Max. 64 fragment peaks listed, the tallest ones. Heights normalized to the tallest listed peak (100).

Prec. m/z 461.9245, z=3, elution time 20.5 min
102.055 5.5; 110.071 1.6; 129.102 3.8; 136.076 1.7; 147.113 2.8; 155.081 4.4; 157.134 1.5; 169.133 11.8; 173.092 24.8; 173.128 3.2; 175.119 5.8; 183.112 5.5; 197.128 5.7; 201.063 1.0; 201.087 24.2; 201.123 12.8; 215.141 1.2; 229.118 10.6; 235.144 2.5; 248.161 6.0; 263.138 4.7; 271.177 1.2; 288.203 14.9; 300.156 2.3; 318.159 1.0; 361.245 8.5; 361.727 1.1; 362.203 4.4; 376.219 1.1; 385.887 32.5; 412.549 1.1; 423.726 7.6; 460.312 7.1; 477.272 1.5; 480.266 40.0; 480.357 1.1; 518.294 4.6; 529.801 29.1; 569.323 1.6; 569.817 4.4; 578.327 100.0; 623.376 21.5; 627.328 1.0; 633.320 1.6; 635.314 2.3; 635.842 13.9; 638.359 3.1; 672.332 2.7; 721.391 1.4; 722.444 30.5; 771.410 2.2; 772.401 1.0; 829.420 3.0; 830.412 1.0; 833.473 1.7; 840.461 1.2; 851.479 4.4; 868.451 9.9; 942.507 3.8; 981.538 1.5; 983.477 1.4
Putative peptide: IDPVIGRDTEIR - 99%
Modified residues: none
Molecular formula: C59H102N18O20
Calculated monoisotopic mass: 1382.7518 Da
Precursor error: -0.1 ppm
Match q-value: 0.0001
From protein: Chaperone protein ClpB (clpB, B2UQD4)
Residues: 176-187
Order taken from the database: G6-R7, T9-E10
What each peak is: 102.055 [imm E], 169.133 [internal-PV-CO], 175.119 [y1], 197.128 [internal-PV], 201.123 [a2], 229.118 [b2], 271.177 [y2-NH3], 288.203 [y2], 385.887 [y10³⁺], 423.726 [y7²⁺], 480.266 [y8²⁺], 518.294 [y4], 529.801 [y9²⁺], 569.323 [y10-H2O²⁺], 569.817 [y10-NH3²⁺], 578.327 [y10²⁺], 627.328 [y11-NH3²⁺], 633.320 [y5], 635.842 [y11²⁺], 638.359 [internal-PVIGRD], 771.410 [y6-H2O], 772.401 [y6-NH3], 829.420 [y7-NH3], 942.507 [y8-NH3]
Likely also present: AEVYVLTK/2 at m/z 461.77, with 147.113 [y1], 201.087 [b2], 248.161 [y2], 300.156 [b3], 361.245 [y3], 460.312 [y4], 623.376 [y5], 722.444 [y6]

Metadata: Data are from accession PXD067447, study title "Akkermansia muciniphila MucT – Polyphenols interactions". The sample analysed here came from Akkermansia muciniphila ATCC BAA-835. Sample conditions: strain: MucT (ATCC BAA-835); material: cells; medium: basal medium; treatment: vehicle control; time: 21 h. Peptides were generated by digestion with trypsin. Fragmentation by HCD; spectra measured on Orbitrap Exploris 480.